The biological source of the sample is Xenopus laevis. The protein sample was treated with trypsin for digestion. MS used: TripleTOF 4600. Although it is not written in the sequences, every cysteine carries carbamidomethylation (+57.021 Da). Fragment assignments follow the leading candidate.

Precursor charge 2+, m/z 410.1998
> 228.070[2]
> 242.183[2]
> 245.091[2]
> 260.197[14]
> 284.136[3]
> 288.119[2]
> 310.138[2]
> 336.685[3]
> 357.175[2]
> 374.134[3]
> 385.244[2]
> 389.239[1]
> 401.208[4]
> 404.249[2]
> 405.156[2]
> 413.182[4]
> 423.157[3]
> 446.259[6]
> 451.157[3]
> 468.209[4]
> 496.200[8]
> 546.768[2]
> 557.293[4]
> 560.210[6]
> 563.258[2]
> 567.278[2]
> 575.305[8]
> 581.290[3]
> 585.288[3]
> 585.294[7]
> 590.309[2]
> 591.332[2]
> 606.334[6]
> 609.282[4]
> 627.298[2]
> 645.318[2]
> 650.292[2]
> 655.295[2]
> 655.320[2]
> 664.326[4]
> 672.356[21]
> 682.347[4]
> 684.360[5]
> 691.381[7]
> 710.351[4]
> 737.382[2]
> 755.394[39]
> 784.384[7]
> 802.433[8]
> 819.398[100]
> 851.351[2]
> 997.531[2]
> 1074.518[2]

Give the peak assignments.
y2+ at 260.197, y3+ at 389.239, y4+ at 446.259, y5+ at 575.305, y6+ at 672.356, y6++ at 336.685, b2+ at 245.091, b3+ at 374.134, b5+ at 560.210, y5-H2O+ at 557.293, y6-NH3+ at 655.320, b3-CH4SO+ at 310.138, b5-CH4SO+ at 496.200

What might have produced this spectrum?
M(+15.99)PEGEIK
Match probability: 99%
Close rivals: -

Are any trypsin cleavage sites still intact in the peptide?
The peptide contains none.

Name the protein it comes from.
NADH dehydrogenase [ubiquinone] iron-sulfur protein 2, mitochondrial (ndufs2.S, Q32NR8), residues 347 to 353; number of other genes with the same peptide: 5.

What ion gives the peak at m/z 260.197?
Peak at m/z 260.197, assigned y2+: the last 2 residues (IK), charge 1+.